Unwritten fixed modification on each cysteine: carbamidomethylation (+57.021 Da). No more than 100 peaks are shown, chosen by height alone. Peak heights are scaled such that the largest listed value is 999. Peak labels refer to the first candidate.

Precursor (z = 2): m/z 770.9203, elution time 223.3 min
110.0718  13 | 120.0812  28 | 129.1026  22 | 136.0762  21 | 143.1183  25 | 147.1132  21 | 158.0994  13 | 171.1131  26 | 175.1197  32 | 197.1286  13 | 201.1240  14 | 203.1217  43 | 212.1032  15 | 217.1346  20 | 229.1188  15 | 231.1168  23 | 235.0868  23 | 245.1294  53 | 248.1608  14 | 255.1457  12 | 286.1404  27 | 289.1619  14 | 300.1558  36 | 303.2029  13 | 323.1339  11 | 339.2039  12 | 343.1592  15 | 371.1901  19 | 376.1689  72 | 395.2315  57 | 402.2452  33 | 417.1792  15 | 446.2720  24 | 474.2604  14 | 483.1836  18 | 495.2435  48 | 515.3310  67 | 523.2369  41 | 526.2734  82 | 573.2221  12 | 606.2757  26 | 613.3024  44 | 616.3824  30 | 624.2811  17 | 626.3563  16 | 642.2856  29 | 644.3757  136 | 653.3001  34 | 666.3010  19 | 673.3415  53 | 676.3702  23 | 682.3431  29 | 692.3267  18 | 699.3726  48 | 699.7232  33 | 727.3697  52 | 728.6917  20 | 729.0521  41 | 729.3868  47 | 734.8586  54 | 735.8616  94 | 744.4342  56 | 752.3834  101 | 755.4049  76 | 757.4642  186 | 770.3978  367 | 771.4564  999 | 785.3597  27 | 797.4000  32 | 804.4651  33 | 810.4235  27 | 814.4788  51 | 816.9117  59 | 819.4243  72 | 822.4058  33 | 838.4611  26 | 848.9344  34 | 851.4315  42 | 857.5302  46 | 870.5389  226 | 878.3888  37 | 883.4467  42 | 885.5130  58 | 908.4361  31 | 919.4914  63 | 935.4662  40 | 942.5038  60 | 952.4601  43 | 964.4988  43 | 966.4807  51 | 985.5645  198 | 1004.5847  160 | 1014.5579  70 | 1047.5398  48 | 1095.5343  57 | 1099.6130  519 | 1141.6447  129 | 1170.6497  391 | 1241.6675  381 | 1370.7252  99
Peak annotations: 175.1197 is y1+ +R | 289.1619 is y2+ +N | 402.2452 is y3+ +I | 515.3310 is y4+ +I | 644.3757 is y5+ +E | 757.4642 is y6+ +L | 870.5389 is y7+ +L | 985.5645 is y8+ +D | 1099.6130 is y9+ +N | 1170.6497 is y10+ +A | 1241.6675 is y11+ +A | 1370.7252 is y12+ +E | 171.1131 is b2+ +AV | 300.1558 is b3+ +E | 371.1901 is b4+ +A | 626.3563 is y5-H2O+ | 653.3001 is b7-H2O+ | 143.1183 is a2+ | 201.1240 is internal VE-CO | 229.1188 is internal VE | 343.1592 is internal NDL
Best candidate: AVEAANDLLEIINR (confidence 0.99)
Mods: none
Formula: C66H113N19O23
Calculated mass: 1539.8257 Da
Precursor error: +0.2 ppm
Bond coverage: 12 of 13
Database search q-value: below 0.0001
Source protein: ATP-binding cassette protein subfamily B member 1 (BN1205_074080, A0A0F7V2P0)
Position in protein: 357-370
Species: Toxoplasma gondii
Measured neutral mass: 1539.826 Da

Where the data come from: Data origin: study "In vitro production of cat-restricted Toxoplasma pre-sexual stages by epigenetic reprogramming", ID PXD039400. Organisms in this study: Homo sapiens and Toxoplasma gondii RH. Sample details: strain: RH AP2XII-1 mAID / AP2XI-2 mAID; material: infected human foreskin fibroblast cells; genotype: AP2XII-1 and AP2XI-2 conditional double knockdown (auxin-inducible degron); treatment: indole-3-acetic acid (AP2 depletion); time: 48 h; medium: DMEM with 10% fetal bovine serum. Proteins were cut into peptides with trypsin. Which instrument? Q Exactive HF.